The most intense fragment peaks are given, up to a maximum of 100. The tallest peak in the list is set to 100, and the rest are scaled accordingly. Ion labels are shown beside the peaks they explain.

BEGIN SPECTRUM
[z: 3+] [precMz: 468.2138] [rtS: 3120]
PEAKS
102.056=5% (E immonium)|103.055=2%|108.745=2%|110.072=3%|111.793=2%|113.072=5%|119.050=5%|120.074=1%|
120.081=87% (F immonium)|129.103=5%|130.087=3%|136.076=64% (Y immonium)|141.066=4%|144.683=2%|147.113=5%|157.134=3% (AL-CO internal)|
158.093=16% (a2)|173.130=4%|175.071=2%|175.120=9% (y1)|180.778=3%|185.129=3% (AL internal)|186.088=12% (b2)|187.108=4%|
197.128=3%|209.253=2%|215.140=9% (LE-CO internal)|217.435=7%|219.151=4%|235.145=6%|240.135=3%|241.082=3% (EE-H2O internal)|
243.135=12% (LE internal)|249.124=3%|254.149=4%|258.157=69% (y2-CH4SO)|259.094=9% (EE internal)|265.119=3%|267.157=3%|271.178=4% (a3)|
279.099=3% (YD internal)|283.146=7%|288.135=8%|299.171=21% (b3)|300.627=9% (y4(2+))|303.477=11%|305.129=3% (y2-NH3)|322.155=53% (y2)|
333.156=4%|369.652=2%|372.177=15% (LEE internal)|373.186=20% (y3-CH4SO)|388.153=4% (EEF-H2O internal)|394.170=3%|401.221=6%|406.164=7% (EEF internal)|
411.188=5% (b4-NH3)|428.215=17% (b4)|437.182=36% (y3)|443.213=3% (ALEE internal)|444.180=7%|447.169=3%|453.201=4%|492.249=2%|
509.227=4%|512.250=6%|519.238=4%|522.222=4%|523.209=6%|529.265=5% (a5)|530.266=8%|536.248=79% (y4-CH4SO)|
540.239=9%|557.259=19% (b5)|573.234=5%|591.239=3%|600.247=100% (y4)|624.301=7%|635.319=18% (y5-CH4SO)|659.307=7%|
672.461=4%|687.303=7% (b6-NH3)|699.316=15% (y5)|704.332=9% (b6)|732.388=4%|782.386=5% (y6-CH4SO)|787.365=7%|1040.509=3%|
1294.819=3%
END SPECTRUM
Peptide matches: {"NALEEFVYDM(ox)R": "firm, 99%"}
PTMs: oxidation on M10
Formula: C61H91N15O21S
Matched intensity: 77%
Cleavages seen: 9 of 10
From protein: Hsc70Cb, isoform G (Hsp110, M9MSL3)
Residues: 615-625
Neutral mass: 1401.620 Da
Order not fixed by the main ion series: N1-A2

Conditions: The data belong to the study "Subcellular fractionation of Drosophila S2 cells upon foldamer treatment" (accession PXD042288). Sample source (organism): Drosophila melanogaster. The study examines how synthetic foldamers that mimic double-stranded DNA affect the chromatin-bound proteome, with a focus on interference with the origin recognition complex. Drosophila cells were grown with 10 µM foldamer or without foldamer for 48 h, then separated into subcellular fractions for proteomic comparison. Conditions of this sample: material: cultured cells; medium: Schneider's Drosophila medium; time: 48 h. Proteolysis was carried out with trypsin. Instrument = Q Exactive HF; fragmentation = HCD.